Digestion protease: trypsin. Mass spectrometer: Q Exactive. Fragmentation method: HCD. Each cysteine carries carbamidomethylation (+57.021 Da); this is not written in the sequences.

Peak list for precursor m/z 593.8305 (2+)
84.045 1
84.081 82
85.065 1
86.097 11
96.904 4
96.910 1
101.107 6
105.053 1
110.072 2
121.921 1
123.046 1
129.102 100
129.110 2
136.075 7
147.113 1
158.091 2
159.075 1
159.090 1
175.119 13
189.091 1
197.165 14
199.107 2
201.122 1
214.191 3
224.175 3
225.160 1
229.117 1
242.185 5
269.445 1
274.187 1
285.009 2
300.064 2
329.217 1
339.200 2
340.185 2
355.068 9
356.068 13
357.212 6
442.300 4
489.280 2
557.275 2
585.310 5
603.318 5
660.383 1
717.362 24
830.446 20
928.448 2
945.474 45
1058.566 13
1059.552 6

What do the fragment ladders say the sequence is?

The precursor, m/z 593.8305 with charge state 2+, has neutral mass 1185.646 Da.

y ions in order from the C-terminus, measured from water plus a proton (19.018):
y1 175.119: +156.101 = R
y2 274.187: +99.068 = V
y4 489.280: +215.093 = perhaps N + T, or Q + S (order unknown)
y5 603.318: +114.038 = N
y6 717.362: +114.044 = N
y7 830.446: +113.084 = L/I
y8 945.474: +115.028 = D
y9 1058.566: +113.092 = L/I
Difference between MH+ and the last y ion: 128.09 = K

b ions, from the N-terminus, starting at a proton (1.007):
b2 242.185: +241.178 = perhaps K + L/I (order unknown)
b3 357.212: +115.027 = D

Sequence with mass gaps: KLDLNN[215.093]VR. Leu and Ile weigh the same, so both are written L.

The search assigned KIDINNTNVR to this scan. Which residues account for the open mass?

Gap 215.093 -> TN (215.091)
Whole peptide: calculated 1185.647 Da, measured 1185.646.

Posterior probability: 99%
Interpreted peaks: immonium K-NH3 at 84.08, immonium L/I at 86.10, a1 at 101.11, y1-NH3 at 158.09, y1 at 175.12, a2 at 214.19, b2-H2O at 224.18, b2-NH3 at 225.16, b2 at 242.19, y2 at 274.19, a3 at 329.22, b3-H2O at 339.20, b3-NH3 at 340.19, b3 at 357.21, y4 at 489.28, prec-NH3 2+ at 585.31, y5 at 603.32, y6 at 717.36, y7 at 830.45, y8-NH3 at 928.45, y8 at 945.47, y9 at 1058.57